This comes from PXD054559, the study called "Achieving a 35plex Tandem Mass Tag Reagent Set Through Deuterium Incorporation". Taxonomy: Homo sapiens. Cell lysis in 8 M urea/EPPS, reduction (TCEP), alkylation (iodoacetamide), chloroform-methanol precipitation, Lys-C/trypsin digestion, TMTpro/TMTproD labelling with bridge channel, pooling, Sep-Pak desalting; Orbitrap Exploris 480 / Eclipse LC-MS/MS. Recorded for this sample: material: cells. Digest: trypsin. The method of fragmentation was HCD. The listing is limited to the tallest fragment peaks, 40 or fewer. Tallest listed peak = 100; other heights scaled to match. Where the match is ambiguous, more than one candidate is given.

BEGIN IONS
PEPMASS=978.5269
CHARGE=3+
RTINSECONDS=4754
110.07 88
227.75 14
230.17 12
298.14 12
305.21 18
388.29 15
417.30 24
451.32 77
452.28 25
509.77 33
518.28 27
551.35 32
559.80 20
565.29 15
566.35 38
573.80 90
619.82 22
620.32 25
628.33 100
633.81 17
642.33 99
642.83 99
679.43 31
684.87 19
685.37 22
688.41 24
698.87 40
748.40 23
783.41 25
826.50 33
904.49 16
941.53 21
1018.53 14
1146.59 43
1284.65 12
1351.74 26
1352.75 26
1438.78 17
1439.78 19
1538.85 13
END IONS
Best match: [+304.2071]-FVHSENQHLVSPEALDFLDK[+304.2071], almost certain, 99%
Mods: a TMTpro tag on the N-terminus and a TMTpro tag on K20
Chemical formula: C121[13C]14H207N29[15N]4O39
Intensity explained: 74%
Bond coverage: 15 of 19
Measured neutral mass: 2932.559 Da
Order taken from the database: S4-E5, P12-L15
Fragment ions: [(451.32, "y1"), (566.35, "y2"), (679.43, "y3"), (826.50, "y4"), (941.53, "y5"), (1351.74, "y9"), (1438.78, "y10"), (452.28, "b1"), (551.35, "b2"), (688.41, "b3"), (904.49, "b5"), (1018.53, "b6"), (509.77, "b6++"), (1146.59, "b7"), (573.80, "b7++"), (642.33, "b8++"), (698.87, "b9++"), (748.40, "b10++"), (565.29, "b7-NH3++"), (633.81, "b8-NH3++"), (298.14, "PEA internal"), (110.07, "imm H"), (305.21, "intact tag"), (642.83, "b8++ iso1"), (1352.75, "y9 iso1"), (1439.78, "y10 iso1")]